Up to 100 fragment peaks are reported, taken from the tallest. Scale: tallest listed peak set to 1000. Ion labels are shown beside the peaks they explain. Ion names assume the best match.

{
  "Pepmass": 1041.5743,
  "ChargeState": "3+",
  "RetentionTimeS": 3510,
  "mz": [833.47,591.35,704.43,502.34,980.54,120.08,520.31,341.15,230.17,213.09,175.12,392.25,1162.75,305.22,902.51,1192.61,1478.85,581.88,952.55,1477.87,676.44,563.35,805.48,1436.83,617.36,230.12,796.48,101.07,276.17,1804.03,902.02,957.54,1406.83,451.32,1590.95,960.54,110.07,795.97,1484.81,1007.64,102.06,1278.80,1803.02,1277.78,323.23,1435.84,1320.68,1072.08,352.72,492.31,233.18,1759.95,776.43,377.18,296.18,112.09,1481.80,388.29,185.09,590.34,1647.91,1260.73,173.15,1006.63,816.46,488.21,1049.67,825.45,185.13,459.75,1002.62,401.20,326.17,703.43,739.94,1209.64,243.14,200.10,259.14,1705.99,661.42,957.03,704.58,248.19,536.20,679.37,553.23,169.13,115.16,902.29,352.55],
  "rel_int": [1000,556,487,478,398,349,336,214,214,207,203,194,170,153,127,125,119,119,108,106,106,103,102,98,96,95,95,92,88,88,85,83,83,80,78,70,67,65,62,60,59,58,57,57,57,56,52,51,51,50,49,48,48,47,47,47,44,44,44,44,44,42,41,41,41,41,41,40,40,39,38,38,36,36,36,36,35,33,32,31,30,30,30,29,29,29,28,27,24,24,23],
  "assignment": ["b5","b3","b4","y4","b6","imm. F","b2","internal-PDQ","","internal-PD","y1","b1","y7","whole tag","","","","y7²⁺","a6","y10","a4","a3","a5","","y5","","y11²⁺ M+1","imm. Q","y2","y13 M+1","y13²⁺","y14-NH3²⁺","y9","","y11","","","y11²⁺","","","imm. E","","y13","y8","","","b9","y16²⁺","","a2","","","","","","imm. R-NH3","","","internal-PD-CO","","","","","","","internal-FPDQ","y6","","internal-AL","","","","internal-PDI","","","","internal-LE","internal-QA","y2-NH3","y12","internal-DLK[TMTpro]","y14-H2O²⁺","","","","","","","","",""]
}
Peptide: [TMTpro]-SQALEFPDQPDIAEDLK[TMTpro]DLITR, confident, 99%
PTMs: a TMTpro tag on the N-terminus and a TMTpro tag on K17 | Formula: C126[13C]14H226N30[15N]4O45 | Theoretical neutral mass: 3121.6792 Da | Precursor error: +7.0 ppm | Explained intensity: 74% | Bond coverage: 18 of 21 | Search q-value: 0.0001 | Organism: Mus musculus | Observed mass: 3121.701 Da

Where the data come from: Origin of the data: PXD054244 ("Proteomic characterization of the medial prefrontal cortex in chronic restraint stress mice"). Biological source: Mus musculus. Sample conditions: material: medial prefrontal cortex. Digestion enzyme: trypsin. Measurements were performed with Orbitrap Fusion Lumos as the instrument.